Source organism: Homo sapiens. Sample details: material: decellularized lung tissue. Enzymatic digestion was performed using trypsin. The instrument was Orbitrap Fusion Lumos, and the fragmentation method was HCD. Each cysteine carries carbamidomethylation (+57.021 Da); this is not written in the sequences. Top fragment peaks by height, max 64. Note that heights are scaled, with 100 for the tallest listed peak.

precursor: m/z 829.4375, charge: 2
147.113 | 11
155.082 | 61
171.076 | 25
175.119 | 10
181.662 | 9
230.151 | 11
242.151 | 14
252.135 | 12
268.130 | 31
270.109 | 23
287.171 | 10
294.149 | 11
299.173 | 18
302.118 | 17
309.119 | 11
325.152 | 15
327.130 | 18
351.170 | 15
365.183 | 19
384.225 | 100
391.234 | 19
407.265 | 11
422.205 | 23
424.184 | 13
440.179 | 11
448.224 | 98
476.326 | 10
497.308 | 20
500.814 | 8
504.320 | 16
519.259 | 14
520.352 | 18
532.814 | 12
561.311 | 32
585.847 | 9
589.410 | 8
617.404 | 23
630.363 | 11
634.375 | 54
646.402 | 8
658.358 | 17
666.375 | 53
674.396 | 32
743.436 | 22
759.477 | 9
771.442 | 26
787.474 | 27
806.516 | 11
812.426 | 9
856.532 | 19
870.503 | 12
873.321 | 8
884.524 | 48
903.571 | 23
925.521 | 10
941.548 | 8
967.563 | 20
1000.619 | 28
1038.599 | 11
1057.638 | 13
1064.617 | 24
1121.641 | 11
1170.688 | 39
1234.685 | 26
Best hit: GDPGPP[Oxidation]GPPPVILPGM[Oxidation]K
Estimated confidence: 80%
Other contenders: GDPGPP[Oxidation]GPPPVILP[Oxidation]GMK - 5%
These differ only in where the modification sits.
Labelled peaks under the best match:
384.23,y4-CH4SO
448.22,y4
634.38,y13-CH4SO^2
666.38,y13^2
1170.69,y12-CH4SO
561.31,y5
674.40,y6
268.13,int GPP[Oxidation]
1000.62,y10-CH4SO
1234.69,y12
1064.62,y10
617.40,int PPPVIL
270.11,b3
422.21,int PGPP[Oxidation]G
903.57,y9-CH4SO
497.31,y5-CH4SO
967.56,y9
365.18,int PGPP[Oxidation]
391.23,int PPPV
327.13,b4
520.35,int PPVIL
302.12,int PGM[Oxidation]
504.32,int PPPVI
351.17,y3
325.15,int GPP[Oxidation]G
519.26,int PGPP[Oxidation]GP
1057.64,y11-CH4SO
424.18,b5
252.14,int PGP
532.81,y10^2
230.15,y2-CH4SO
294.15,y2
1121.64,y11
407.27,int PPVI
806.52,y8-CH4SO
147.11,y1
309.12,b4-H2O
287.17,y3-CH4SO
500.81,y10-CH4SO^2